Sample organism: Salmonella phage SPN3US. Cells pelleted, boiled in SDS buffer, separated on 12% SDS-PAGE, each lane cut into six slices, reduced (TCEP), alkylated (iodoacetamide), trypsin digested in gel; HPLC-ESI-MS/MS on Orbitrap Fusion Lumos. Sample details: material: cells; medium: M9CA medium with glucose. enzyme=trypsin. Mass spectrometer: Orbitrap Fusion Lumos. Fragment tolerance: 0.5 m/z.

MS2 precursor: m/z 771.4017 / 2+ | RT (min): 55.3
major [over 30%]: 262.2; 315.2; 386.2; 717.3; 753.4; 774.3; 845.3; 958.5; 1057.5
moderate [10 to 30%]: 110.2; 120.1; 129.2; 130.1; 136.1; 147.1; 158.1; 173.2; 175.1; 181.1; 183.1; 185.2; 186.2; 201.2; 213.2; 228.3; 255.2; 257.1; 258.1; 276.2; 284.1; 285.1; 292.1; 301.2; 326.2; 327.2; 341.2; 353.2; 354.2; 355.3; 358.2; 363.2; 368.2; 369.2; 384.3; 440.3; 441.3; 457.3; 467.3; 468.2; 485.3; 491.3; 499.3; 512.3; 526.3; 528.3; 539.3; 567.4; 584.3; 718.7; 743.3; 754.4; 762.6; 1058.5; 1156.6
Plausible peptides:
  SLNAVVIAGPENDSR 0.99
Modified residues: none; Precursor mass error: +2.8 ppm; Share of listed intensity explained: 56%; Cleavages seen: 11 of 14; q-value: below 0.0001; From protein: Putative virion structural protein 21 (SPN3US_0203, G5DEU6); Position in protein: 350-364; Precursor neutral mass: 1540.789 Da
Identified fragments: y1 +R at 175.1; y2 +S at 262.2; y4 +ND at 491.3; y6 +PE at 717.3; y7 +G at 774.3; y8 +A at 845.3; y9 +I at 958.5; y10 +V at 1057.5; y11 +V at 1156.6; b2 +SL at 201.2; b3 +N at 315.2; b4 +A at 386.2; b5 +V at 485.3; b6 +V at 584.3; y1-NH3 at 158.1; b2-H2O at 183.1; b4-H2O at 368.2; b5-H2O at 467.3; b6-NH3 at 567.4; a2 at 173.2; a4 at 358.2; a5 at 457.3; p-H2O++ at 762.6; y10 isotope at 1058.5